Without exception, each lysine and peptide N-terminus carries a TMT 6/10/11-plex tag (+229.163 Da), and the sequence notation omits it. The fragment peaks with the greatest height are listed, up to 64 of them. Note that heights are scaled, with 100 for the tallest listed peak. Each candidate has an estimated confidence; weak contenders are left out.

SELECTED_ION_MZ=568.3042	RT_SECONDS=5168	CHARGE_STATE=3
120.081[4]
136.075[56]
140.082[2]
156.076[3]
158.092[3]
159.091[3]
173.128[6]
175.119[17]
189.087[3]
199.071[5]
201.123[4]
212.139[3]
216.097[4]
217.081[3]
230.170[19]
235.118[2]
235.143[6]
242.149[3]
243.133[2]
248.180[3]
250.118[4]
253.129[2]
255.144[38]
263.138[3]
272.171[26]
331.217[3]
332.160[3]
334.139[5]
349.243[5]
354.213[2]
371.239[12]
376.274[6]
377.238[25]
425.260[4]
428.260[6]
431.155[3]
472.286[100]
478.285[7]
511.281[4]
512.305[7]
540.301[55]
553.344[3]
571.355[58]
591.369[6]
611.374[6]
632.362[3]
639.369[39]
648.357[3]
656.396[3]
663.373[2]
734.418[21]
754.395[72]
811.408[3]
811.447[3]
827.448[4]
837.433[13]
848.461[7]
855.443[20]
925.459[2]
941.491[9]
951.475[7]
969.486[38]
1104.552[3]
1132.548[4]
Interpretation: FYVDTNYVTVPR
Confidence: 0.99
Calculated mass: 1701.8929 Da
Precursor error: -1.3 ppm
Explained intensity: 88%
Bond coverage: 11 of 11
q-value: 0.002
From protein: Brahma associated protein 55kD (Bap55, Q7K012)
Residues: 73-84
Species: Drosophila melanogaster
Observed mass: 1701.891 Da
Identified fragments: F immonium 120.081; Y immonium 136.075; y1-17 158.092; internal-VT-28 173.128; y1 175.119; internal-DT-28 189.087; internal-DT-18 199.071; internal-VT 201.123; internal-TN 216.097; internal-DT 217.081; intact tag 230.170; internal-YV-28 235.143; y2-17 255.144; internal-YV 263.138; y2 272.171; a1 349.243; y3-17 354.213; y3 371.239; b1 377.238; y4 472.286; a2 512.305; b2 540.301; y5-18 553.344; y5 571.355; a3 611.374; b3 639.369; y6 734.418; b4 754.395; a5 827.448; b5-18 837.433; y7 848.461; b5 855.443; a6 941.491; b6-18 951.475; b6 969.486; a7 1104.552; b7 1132.548

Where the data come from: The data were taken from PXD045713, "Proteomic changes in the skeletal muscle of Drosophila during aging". Origin (species): Drosophila melanogaster. Conditions of this sample: run type: fraction series; strain: w1118; material: thorax (skeletal muscle), male; mixed conditions: age 1 week and 8 weeks; fraction: 3. Enzymatic digestion was performed using trypsin. The peptide ions were fragmented by HCD; the mass spectrometer was Orbitrap Fusion.